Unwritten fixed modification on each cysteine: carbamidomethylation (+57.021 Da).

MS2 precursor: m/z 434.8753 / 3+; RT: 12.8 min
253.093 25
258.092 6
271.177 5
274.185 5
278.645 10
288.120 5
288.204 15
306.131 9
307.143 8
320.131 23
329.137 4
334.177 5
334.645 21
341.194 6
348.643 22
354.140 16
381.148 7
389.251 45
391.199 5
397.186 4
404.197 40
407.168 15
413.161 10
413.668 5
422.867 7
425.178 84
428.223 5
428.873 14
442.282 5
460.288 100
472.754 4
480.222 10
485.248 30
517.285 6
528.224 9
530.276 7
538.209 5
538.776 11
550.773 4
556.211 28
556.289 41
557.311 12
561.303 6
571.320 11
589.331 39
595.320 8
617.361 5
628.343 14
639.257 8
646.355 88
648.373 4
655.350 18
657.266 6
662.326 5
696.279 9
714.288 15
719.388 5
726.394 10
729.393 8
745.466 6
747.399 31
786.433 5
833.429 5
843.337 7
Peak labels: 460.29 -> y4, 646.36 -> y6, 425.18 -> b4, 389.25 -> y3, 589.33 -> y5, 747.40 -> y7, 253.09 -> b2, 320.13 -> b6-H2O^2, 348.64 -> b7-H2O^2, 354.14 -> b3, 407.17 -> b4-H2O, 288.20 -> y2, 714.29 -> b7, 628.34 -> y6-H2O, 428.87 -> precursor-H2O^3, 571.32 -> y5-H2O, 413.16 -> b8-H2O^2, 696.28 -> b7-H2O, 639.26 -> b6-H2O, 729.39 -> y7-H2O, 843.34 -> b8, 657.27 -> b6, 538.21 -> b5-H2O, 271.18 -> y2-NH3, 288.12 -> internal DTA, 442.28 -> y4-H2O, 329.14 -> b6^2, 397.19 -> a4
Best hit: HDTAMTGEATLR
Confidence: firm
Modified residues: none; Elemental formula: C52H87N17O20S; Precursor error: +0.5 ppm; Order not shown by the fragments: H1-D2, L11-R12
Another precursor seems to contribute: LKYAVAVAGSHGK [z=3] - 341.19 -> y3, 428.22 -> y4, 485.25 -> y5, 655.35 -> y7, 726.39 -> y8, 745.47 -> b7

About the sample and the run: The specimen is from Myxococcus xanthus DK 1622. Proteins were digested with trypsin. Spectra were acquired by HCD fragmentation; the instrument was Orbitrap Exploris 480.